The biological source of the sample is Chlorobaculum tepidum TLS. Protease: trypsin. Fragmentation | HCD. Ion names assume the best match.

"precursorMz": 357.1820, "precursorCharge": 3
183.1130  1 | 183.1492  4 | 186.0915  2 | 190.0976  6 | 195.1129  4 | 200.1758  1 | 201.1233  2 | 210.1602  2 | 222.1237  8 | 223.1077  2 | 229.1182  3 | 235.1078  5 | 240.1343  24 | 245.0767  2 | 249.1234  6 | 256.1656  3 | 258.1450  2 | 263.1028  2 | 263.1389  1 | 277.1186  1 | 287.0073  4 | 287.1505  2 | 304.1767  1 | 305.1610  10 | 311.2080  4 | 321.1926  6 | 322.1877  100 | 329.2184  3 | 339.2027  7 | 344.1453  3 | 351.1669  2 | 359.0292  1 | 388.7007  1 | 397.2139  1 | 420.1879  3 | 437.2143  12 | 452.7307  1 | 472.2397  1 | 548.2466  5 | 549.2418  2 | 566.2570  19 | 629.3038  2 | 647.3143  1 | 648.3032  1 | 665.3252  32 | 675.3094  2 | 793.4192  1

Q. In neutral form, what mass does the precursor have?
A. Computed: 1068.524 Da. Method: (m/z − 1.00728) × 3.

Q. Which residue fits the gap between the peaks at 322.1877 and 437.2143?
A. Gap 115.0266: aspartate (D), residue mass 115.0269.

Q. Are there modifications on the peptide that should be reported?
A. No, none.

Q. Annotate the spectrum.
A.
| m/z | ion |
|---|---|
| 322.19 | y2+ +FR |
| 437.21 | y3+ +D |
| 566.26 | y4+ +E |
| 665.33 | y5+ +V |
| 793.42 | y6+ +K |
| 397.21 | y6++ |
| 277.12 | b2+ +FE |
| 304.18 | y2-H2O+ |
| 305.16 | y2-NH3+ |
| 420.19 | y3-NH3+ |
| 548.25 | y4-H2O+ |
| 647.31 | y5-H2O+ |
| 648.30 | y5-NH3+ |
| 388.70 | y6-NH3++ |
| 452.73 | y7-H2O++ |
| 249.12 | a2+ |
| 201.12 | int(VE-CO) |
| 229.12 | int(VE) |
| 235.11 | int(DF-CO) |
| 240.13 | int(EK-H2O) |
| 245.08 | int(ED) |
| 258.15 | int(EK) |
| 263.10 | int(DF) |
| 344.15 | int(VED) |
| 472.24 | int(KVED) |

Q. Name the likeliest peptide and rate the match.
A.
- FEKVEDFR, firm

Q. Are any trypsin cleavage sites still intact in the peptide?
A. Cleavage was missed after K3, for a total of 1.